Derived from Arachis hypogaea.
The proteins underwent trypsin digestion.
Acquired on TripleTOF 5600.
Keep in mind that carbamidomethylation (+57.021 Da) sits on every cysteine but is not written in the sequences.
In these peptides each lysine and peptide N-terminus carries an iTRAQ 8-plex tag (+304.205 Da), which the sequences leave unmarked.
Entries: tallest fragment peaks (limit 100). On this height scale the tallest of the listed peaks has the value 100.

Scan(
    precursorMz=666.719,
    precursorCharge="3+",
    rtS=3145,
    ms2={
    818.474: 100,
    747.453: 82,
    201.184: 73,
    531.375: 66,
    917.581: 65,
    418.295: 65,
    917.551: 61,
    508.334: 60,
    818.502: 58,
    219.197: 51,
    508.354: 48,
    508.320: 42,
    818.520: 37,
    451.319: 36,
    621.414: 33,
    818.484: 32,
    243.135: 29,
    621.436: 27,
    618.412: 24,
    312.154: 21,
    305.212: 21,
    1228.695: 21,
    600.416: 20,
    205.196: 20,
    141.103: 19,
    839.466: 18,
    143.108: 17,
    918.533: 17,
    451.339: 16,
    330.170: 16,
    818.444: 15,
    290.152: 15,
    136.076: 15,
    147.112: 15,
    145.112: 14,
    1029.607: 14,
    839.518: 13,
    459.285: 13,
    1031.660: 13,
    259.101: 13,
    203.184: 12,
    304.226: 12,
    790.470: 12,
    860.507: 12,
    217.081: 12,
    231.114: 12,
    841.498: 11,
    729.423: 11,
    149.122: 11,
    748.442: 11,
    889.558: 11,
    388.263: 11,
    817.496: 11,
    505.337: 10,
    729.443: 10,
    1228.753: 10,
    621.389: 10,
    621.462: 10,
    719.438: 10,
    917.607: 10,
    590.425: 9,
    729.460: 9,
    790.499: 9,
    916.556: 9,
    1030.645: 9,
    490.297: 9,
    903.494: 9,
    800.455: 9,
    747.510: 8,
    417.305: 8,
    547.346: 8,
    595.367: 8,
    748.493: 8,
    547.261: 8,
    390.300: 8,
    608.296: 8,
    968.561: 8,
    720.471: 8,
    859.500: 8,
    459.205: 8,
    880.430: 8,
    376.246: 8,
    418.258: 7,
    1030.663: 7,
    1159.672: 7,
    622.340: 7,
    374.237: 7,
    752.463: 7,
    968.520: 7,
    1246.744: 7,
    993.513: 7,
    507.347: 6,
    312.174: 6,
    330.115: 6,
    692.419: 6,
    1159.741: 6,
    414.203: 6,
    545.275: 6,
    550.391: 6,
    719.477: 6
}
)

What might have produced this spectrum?
LLSEAVLESMIGK [0.99]

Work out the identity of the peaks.
305.21 cleaved tag; 390.30 a1; 418.30 b1; 451.32 y1; 508.33 y2; 531.38 b2; 590.43 a3; 618.41 b3; 621.41 y3; 729.44 b4-H2O; 747.45 b4; 752.46 y4; 818.48 b5; 889.56 a6; 917.55 b6; 968.52 y6; 1030.65 b7; 1159.67 b8; 1228.70 b9-H2O; 1246.74 b9

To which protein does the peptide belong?
Chalcone-flavonone isomerase family protein (Ahy_B09g099540, A0A444XU33), residues 184 to 196 (not unique: other genes encoding it, 2).

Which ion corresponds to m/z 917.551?
m/z 917.551 represents b6, namely the first 6 residues (LLSEAV), charge 1+.

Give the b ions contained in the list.
b1, b2, b3, b4, b5, b6, b7, b8 and b9.

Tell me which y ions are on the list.
y1, y2, y3, y4 and y6.